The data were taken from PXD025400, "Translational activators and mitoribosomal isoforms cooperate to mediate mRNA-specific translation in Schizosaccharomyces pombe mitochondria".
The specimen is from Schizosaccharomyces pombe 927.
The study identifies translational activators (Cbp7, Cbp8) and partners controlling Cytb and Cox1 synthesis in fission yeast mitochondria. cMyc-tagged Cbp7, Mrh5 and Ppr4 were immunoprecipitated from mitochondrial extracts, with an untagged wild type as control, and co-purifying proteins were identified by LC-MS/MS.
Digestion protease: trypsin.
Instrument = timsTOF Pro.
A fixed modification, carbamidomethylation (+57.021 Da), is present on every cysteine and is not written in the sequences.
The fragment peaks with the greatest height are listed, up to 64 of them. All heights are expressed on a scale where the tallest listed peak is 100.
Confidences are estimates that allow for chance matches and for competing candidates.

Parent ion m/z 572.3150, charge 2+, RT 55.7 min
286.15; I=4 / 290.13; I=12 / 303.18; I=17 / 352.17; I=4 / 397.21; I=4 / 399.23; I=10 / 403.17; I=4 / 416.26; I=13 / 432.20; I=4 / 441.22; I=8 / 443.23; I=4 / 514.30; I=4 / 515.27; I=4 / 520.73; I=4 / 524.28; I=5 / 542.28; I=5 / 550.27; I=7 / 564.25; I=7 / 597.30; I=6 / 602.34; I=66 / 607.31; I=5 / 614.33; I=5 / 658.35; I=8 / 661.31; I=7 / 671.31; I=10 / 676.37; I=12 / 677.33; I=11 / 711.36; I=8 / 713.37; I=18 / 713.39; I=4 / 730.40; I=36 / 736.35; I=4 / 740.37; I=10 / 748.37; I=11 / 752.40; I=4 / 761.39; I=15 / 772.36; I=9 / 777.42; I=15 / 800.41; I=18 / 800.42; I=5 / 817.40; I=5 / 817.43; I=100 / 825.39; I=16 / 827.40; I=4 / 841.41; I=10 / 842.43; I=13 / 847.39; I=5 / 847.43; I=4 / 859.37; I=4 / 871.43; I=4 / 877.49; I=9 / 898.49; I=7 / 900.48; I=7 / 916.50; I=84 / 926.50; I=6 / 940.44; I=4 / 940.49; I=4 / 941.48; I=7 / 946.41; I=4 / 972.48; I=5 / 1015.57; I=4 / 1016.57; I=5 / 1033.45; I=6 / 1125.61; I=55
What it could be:
1. QVVSQWIQR [0.99]
PTMs: none
Calculated mass: 1142.6196 Da
Precursor error: -3.7 ppm
Backbone bonds with an ion: 7 of 8
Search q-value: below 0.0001
Measured neutral mass: 1142.615 Da
Peak assignments:
y6	817.43
y7	916.50
y4	602.34
y5	730.40
y6-NH3	800.41
y5-NH3	713.37
y2	303.18
y3	416.26
y3-NH3	399.23
y7-H2O	898.49
b5-H2O	524.28
y8 iso1	1016.57
y8	1015.57
y2-NH3	286.15
b4-NH3	397.21